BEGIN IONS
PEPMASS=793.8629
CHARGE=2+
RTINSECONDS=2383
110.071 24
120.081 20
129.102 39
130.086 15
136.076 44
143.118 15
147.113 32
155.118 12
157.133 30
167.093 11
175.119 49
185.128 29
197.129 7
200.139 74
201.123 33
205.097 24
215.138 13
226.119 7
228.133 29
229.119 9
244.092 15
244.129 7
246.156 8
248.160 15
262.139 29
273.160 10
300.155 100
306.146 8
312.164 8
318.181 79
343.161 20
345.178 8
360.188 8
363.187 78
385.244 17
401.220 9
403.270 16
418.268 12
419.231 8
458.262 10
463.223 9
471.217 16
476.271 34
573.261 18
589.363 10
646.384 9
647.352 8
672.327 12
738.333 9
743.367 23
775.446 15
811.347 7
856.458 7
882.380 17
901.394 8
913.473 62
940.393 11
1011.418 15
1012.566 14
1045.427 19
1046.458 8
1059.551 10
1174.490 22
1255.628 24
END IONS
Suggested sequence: IADIYANC[Glutathione]GITK, 90%
PTMs: glutathionylation on C8; Theoretical neutral mass: 1585.7116 Da; Error: -0.2 ppm; Bond coverage: 8 of 11; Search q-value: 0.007; From protein: Phosphopentomutase (deoB, P0A6K8); Position in protein: 260-271; Stretches of unproven order: I1-A2, N7-C8, G9-I10
Matched peaks:
147.113: y1
248.160: y2
418.268: y4
940.393: y6
1011.418: y7
1174.490: y8
185.128: b2
300.155: b3
647.352: b6
129.102: y1-H2O
130.086: y1-NH3
743.367: b7-H2O
157.133: a2
136.076: imm Y

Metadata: The sample was taken from Escherichia coli. Digestion of the proteins employed trypsin. The instrument in this experiment was Q Exactive; ions were fragmented by HCD.